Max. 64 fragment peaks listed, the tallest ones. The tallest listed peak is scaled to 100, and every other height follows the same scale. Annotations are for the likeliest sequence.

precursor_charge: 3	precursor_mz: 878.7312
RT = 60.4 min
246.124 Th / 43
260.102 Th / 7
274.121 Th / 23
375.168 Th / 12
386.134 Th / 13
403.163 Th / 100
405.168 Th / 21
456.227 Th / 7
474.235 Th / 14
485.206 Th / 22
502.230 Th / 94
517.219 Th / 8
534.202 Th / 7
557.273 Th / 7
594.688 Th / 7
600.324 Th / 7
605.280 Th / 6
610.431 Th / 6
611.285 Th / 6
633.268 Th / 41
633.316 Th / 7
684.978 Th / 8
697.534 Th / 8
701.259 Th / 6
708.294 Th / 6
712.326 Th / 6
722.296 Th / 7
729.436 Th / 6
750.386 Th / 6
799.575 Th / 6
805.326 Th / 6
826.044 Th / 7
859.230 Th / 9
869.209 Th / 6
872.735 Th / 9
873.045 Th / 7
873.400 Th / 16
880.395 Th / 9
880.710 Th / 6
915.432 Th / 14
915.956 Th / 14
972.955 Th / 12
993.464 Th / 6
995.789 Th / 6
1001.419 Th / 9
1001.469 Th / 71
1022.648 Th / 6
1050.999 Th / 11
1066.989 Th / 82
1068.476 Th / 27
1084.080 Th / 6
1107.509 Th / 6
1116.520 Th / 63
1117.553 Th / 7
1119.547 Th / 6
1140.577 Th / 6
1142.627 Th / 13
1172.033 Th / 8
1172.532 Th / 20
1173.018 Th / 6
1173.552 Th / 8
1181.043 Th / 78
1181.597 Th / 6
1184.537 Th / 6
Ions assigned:
y10 1142.627
y13++ +NNE 750.386
y16++ +GC[+57.0215]L 915.432
y17++ +D 972.955
y18++ +G 1001.469
y19++ +M 1066.989
y20++ +V 1116.520
y21++ +E 1181.043
b2 +C[+57.0215]I 274.121
b3 +E 403.163
b4 +V 502.230
b5 +M 633.268
b7 +GD 805.326
y20-H2O++ 1107.509
y21-H2O++ 1172.033
y21-NH3++ 1172.532
a2 246.124
a3 375.168
a4 474.235
a5 605.280
precursor-H2O+++ 872.735
First choice: C[+57.0215]IEVMGDGC[+57.0215]LNNEHFEELGGILK
Match probability: 0.90
Runners-up: none
PTMs: carbamidomethylation on C1 and carbamidomethylation on C9; Elemental formula: C111H176N30O38S3; Matched intensity: 66%; Protein: Importin-5 (IPO5, O00410); Position in protein: 776-798; Species: Homo sapiens; Measured neutral mass: 2633.172 Da

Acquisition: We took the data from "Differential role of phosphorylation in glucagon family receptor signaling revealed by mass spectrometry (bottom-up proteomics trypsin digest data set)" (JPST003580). The sample was sourced from Homo sapiens. Digestion of the proteins employed trypsin.